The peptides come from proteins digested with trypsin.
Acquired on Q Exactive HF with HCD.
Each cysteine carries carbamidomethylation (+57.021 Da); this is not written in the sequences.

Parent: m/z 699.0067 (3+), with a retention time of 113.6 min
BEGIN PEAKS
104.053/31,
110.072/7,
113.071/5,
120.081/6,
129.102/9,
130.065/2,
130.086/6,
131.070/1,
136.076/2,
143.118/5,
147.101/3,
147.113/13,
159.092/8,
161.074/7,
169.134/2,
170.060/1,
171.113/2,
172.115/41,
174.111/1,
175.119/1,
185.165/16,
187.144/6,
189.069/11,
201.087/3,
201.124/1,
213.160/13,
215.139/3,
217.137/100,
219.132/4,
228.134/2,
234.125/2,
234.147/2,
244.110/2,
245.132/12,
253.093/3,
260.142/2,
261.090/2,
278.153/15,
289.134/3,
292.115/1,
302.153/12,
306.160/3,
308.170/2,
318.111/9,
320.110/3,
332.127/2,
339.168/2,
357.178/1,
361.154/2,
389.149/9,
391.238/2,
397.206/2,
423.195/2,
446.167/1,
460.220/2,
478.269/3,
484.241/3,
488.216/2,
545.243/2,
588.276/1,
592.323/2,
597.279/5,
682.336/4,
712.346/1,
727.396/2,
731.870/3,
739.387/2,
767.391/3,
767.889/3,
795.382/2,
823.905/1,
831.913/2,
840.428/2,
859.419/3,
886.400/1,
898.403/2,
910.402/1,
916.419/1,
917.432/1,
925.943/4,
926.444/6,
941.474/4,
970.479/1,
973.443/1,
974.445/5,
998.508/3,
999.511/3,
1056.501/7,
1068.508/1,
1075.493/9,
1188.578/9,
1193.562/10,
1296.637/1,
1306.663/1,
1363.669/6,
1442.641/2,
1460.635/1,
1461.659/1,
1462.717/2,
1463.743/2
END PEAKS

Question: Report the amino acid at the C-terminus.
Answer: Lysine (K).

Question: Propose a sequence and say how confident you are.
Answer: MIGMEAVGIHDTTFNSIMK
Match probability: 99%

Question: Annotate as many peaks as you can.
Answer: {"imm M": 104.053, "imm H": 110.072, "imm F": 120.081, "y1-H2O": 129.102, "y1-NH3": 130.086, "int. IG-CO": 143.118, "y1": 147.113, "int. GM-CO": 161.074, "int. IG": 171.113, "int. GM": 189.069, "int. EA": 201.087, "int. SI": 201.124, "a2": 217.137, "int. AVG": 228.134, "b2": 245.132, "int. HD": 253.093, "y2-H2O": 260.142, "int. ME": 261.090, "y2": 278.153, "b3": 302.153, "int. GIH": 308.170, "int. GME": 318.111, "int. MEA": 332.127, "int. EAVG": 357.178, "int. GMEA": 389.149, "y3": 391.238, "y4": 478.269, "y10-H2O 2+": 588.276, "y10 2+": 597.279, "y12 2+": 682.336, "y13 2+": 731.870, "y6": 739.387, "y14 2+": 767.391, "y14 2+ M+1": 767.889, "y15 2+": 831.913, "y7": 840.428, "y17-NH3 2+": 917.432, "y17 2+": 925.943, "y17 2+ M+1": 926.444, "y8": 941.474, "y9": 1056.501, "y10": 1193.562, "y12": 1363.669}

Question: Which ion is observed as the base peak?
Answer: m/z 217.137, ion a2, the first 2 residues (MI), charge 1+, minus CO.

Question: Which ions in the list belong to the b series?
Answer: b2 and b3.